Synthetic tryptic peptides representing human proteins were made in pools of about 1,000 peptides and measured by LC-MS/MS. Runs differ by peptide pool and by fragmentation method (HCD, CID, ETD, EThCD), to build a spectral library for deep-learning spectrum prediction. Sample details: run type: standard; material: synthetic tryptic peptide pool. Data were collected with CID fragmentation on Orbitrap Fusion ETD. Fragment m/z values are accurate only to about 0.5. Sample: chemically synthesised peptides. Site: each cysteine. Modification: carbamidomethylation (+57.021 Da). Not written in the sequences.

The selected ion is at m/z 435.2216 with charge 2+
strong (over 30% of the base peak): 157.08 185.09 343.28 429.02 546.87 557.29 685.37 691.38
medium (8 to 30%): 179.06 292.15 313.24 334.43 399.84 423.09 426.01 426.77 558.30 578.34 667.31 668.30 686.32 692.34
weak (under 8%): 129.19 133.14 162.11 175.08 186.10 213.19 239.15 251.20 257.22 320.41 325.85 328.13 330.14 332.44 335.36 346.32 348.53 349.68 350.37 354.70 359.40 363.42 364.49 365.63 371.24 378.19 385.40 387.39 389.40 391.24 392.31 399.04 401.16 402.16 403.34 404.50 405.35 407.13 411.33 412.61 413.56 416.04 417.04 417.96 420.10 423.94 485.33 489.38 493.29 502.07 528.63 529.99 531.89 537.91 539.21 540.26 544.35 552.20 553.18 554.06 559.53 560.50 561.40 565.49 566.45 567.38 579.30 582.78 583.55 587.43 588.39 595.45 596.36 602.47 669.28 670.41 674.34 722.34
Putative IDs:
#1 ALQQHLC (0.99)
Modified residues: only the fixed ones; Theoretical neutral mass: 868.4225 Da; Precursor mass error: +7.0 ppm; Share of listed intensity explained: 65%; Bond coverage: 6 of 6; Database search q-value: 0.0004; Neutral mass: 868.429 Da; Cleavage: one end was not made by the enzyme; Order not fixed by the main ion series: none
Fragment assignments:
y1 179.06
y2 292.15
y3 429.02
y4 557.29
y5 685.37
y5^2+ 343.28
y6^2+ 399.84
b2 185.09
b3 313.24
b5 578.34
b6 691.38
y4-NH3 540.26
y5-H2O 667.31
y5-NH3 668.30
b6-NH3 674.34
a2 157.08
parent-H2O^2+ 426.01
y4 M+1 558.30
b5 M+1 579.30
y5-NH3 M+1 669.28
y5 M+1 686.32
b6 M+1 692.34